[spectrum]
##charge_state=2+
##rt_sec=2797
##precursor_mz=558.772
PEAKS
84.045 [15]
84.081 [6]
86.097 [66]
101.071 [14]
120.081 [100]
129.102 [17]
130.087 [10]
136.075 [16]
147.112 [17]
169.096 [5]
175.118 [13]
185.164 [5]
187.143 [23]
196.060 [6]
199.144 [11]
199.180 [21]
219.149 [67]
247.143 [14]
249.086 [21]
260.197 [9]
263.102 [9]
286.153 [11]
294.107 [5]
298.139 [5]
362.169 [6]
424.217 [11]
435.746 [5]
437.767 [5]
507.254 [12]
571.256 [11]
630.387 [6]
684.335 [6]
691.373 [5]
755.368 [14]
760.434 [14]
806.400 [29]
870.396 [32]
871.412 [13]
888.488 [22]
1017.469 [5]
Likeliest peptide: VFDAIM(ox)NYK (prob. 0.99)
Chemical formula: C51H77N11O15S
Matched intensity: 66%
Protein match: Eukaryotic translation elongation factor 2 (eEF2, P13060)
Position in protein: 286-294
Precursor neutral mass: 1115.529 Da
What each peak is:
84.081 → K-NH3 immonium
86.097 → L/I immonium
120.081 → F immonium
129.102 → y1-H2O
130.087 → y1-NH3
136.075 → Y immonium
147.112 → y1
219.149 → a2
247.143 → b2
263.102 → internal-FD
362.169 → b3
424.217 → y3
507.254 → y4-CH4SO
571.256 → y4
684.335 → y5
691.373 → y6-CH4SO
755.368 → y6
806.400 → y7-CH4SO
870.396 → y7
1017.469 → y8

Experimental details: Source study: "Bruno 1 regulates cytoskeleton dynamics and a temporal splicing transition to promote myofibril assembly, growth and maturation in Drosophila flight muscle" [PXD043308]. The sample is from Drosophila melanogaster. Sample details: material: flight muscle. The proteins were cleaved with trypsin. The measurements used Q Exactive HF as the mass spectrometer and HCD for fragmentation.